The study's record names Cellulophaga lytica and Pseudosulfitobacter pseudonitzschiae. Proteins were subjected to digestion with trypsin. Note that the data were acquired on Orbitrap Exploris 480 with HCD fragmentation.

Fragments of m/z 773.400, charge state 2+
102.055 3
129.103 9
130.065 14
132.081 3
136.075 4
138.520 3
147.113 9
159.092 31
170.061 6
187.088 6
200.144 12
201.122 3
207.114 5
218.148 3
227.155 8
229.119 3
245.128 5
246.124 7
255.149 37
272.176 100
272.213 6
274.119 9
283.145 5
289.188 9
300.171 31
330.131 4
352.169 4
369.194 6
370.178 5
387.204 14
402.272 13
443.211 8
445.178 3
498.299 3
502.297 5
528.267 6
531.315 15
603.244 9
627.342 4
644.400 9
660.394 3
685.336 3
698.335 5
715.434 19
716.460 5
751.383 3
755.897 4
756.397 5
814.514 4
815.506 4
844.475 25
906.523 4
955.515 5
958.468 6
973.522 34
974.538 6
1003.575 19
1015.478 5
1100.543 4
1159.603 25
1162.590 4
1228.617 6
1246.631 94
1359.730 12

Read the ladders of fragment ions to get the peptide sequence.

At charge 2+, a precursor m/z of 773.400 gives a neutral mass of 1544.785 Da.

y ions: C-terminus first, starting mass water plus a proton (19.018):
y1 147.113: +128.095 = K
y2 218.148: +71.035 = A
y3 289.188: +71.040 = A
y4 402.272: +113.084 = L/I
y5 531.315: +129.043 = E
y6 644.400: +113.085 = L/I
y7 715.434: +71.034 = A
y8 844.475: +129.041 = E
y9 973.522: +129.047 = E
y10 1159.603: +186.081 = W
y11 1246.631: +87.028 = S
y12 1359.730: +113.099 = L/I
Whole peptide (MH+) minus the last y ion: 186.06 = W

b series, read from the N-terminus, starting from a proton (1.007):
b2 300.171: +299.164 = a gap (could be L/I + W, in either order)
b3 387.204: +87.033 = S

Answer: the peptide is WLSWEEAIELAAK, with calculated mass 1544.787 Da. Telling L from I takes more than these masses.

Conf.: very strong, 99%
Labelled peaks: 272.176 is a(2); 1246.631 is y(11); 973.522 is y(9); 159.092 is Imm-W; 300.171 is b(2); 844.475 is y(8); 1159.603 is y(10); 715.434 is y(7); 531.315 is y(5); 387.204 is b(3); 402.272 is y(4); 1359.730 is y(12); 129.103 is y(1)-H2O; 147.113 is y(1); 289.188 is y(3); 274.119 is internal SW; 644.400 is y(6); 246.124 is internal SW-CO; 369.194 is b(3)-H2O; 1228.617 is y(11)-H2O; 955.515 is y(9)-H2O; 330.131 is internal EEA; 102.055 is Imm-E; 218.148 is y(2); 201.122 is y(2)-NH3